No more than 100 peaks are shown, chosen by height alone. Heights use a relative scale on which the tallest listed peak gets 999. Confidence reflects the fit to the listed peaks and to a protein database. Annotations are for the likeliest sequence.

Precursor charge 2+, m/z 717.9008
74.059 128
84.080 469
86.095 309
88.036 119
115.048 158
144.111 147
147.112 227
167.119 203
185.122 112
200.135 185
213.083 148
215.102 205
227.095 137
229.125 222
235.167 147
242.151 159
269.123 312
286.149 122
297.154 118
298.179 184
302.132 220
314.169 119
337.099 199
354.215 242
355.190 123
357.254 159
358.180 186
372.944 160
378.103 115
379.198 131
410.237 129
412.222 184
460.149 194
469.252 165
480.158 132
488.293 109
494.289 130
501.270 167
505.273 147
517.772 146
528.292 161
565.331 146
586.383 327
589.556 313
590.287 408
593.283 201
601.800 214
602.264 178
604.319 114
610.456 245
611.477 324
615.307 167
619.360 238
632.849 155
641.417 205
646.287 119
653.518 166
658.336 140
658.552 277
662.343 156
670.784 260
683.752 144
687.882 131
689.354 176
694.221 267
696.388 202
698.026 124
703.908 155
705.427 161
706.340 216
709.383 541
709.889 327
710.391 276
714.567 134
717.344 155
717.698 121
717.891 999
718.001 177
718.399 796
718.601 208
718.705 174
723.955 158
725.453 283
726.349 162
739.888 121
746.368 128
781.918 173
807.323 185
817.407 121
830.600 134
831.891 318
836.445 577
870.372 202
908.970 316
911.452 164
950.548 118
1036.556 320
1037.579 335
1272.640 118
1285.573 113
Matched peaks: 84.080 Imm-K-NH3, 86.095 Imm-L/I, 144.111 a1, 147.112 y1, 229.125 b2, 269.123 b3-NH3, 286.149 b3, 494.289 y4, 565.331 y5, 709.383 parent-NH3^2, 709.889 parent-NH3^2 iso1, 710.391 parent-NH3^2 iso2, 717.891 parent^2, 718.399 parent^2 iso1, 836.445 y8, 1036.556 y10
Proposed peptide: K(+43.01)GGLSIGDVAAIYK [speculative]
Precursor neutral mass: 1433.787 Da

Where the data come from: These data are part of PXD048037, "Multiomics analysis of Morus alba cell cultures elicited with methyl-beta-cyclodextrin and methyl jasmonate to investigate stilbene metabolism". The sample was taken from Morus alba. Sample details: material: suspension culture cells; extract: total protein, phenol extraction, tryptic digest. The protease here was trypsin. Acquired on 6550 iFunnel Q-TOF LC/MS with CID.